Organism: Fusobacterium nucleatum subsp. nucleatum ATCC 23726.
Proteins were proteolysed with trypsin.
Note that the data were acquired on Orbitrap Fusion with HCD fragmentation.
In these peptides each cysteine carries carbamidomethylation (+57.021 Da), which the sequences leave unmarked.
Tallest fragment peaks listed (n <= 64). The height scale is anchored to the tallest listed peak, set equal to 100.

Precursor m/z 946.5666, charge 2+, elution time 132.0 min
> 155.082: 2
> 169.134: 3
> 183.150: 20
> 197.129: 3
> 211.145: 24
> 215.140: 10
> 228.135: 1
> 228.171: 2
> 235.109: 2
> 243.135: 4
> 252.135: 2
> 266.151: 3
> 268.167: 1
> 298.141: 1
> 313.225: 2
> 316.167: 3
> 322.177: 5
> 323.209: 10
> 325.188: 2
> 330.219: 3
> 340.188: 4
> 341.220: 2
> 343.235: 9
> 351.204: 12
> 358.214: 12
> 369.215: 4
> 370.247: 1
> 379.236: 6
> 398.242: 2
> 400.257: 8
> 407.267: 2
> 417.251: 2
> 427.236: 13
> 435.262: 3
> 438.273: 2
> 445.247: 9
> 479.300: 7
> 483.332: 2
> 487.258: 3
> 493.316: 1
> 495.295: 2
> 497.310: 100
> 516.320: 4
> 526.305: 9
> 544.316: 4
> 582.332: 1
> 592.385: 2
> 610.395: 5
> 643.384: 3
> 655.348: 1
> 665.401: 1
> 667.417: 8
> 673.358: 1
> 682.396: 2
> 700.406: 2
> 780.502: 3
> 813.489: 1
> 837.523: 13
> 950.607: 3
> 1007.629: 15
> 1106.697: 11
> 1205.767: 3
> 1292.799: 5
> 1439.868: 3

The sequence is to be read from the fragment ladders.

In neutral form, the 2+ precursor at m/z 946.5666 has a mass of 1891.119 Da.

y series (read from the C-terminus; start 19.018, water plus a proton):
y? 343.235: +324.217 = unidentified residues
y? 400.257: +57.022 = G
y? 497.310: +97.053 = P
y? 610.395: +113.085 = L/I
y? 667.417: +57.022 = G
y? 780.502: +113.085 = L/I
y? 837.523: +57.021 = G
y? 950.607: +113.084 = L/I
y? 1007.629: +57.022 = G
y? 1106.697: +99.068 = V
y? 1205.767: +99.070 = V
y? 1292.799: +87.032 = S
y? 1439.868: +147.069 = F
Gap between the last y ion and the whole peptide (MH+): 452.26 = unidentified residues

b series from the N-terminal end, starting value H+ (1.007):
b2 243.135: +242.128 = a gap that fits E + L/I, or K + N (order open)
b3 340.188: +97.053 = P

b 340.188 plus y 1439.868 differs from the neutral mass plus two protons by 113.08 = L/I

Putting the steps together: (242.128 Da)PLFSVVGLGLGLPG(324.217 Da). This is not a full sequence. Read L as L or I.

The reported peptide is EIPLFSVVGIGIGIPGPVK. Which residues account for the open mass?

242.128 Da is EI, whose residues add up to 242.127.
324.217 Da is PVK, whose residues add up to 324.216.
The whole peptide comes to 1891.118 Da, against 1891.119 measured.

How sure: 99%
Ions assigned: PG internal (155.082), PV-CO internal (169.134), IP-CO internal (183.150), PV internal (197.129), IP internal (211.145), a2 (215.140), GIG internal (228.135), y2-H2O (228.171), FS internal (235.109), b2 (243.135), PGP internal (252.135), GIP internal (268.167), b3-H2O (322.177), GIPG internal (325.188), b3 (340.188), GIGI internal (341.220), y3 (343.235), PGPV internal (351.204), PLF internal (358.214), y4 (400.257), b4-H2O (435.262), PLFS internal (445.247), y5 (497.310), PLFSV internal (544.316), b5-H2O (582.332), y6 (610.395), PLFSVV internal (643.384), y7 (667.417), y8 (780.502), y9 (837.523), y10 (950.607), y11 (1007.629), y12 (1106.697), y13 (1205.767), y14 (1292.799), y15 (1439.868)